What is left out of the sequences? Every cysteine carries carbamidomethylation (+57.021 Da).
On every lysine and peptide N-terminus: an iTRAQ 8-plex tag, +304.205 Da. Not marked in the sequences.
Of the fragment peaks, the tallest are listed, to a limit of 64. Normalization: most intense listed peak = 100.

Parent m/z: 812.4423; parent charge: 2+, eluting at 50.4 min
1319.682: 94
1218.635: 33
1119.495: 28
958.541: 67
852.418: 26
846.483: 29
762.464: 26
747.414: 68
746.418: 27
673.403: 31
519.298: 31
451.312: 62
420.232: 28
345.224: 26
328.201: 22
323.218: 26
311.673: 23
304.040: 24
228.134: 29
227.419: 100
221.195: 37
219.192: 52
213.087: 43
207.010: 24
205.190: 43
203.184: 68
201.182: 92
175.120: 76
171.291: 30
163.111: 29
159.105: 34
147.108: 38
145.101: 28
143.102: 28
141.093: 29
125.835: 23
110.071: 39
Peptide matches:
  TMEWVQTVGLR (0.99)
Mods: only the fixed ones | Molecular formula: C65[13C]7H118N19[15N]O20S | Calculated mass: 1622.8757 Da | Mass error: -3.5 ppm | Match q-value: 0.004 | Neutral mass: 1622.870 Da | Order not fixed by the main ion series: M2-E3, Q6-V8, G9-L10
Explained peaks: 175.12 y(1), 328.20 y(3)-NH3, 345.22 y(3), 519.30 b(2)-H2O, 673.40 y(6), 852.42 b(4), 958.54 y(8), 1218.64 y(10), 1319.68 b(9)-NH3

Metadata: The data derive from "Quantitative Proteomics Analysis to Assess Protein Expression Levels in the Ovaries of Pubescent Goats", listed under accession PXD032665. In terms of species, the sample is from Capra hircus. Recorded for this sample: strain: Anhui white goat; material: ovary; itraq mix: prepubertal and pubertal ovaries. Digestion of the proteins employed trypsin. The mass spectrometer was Q Exactive HF.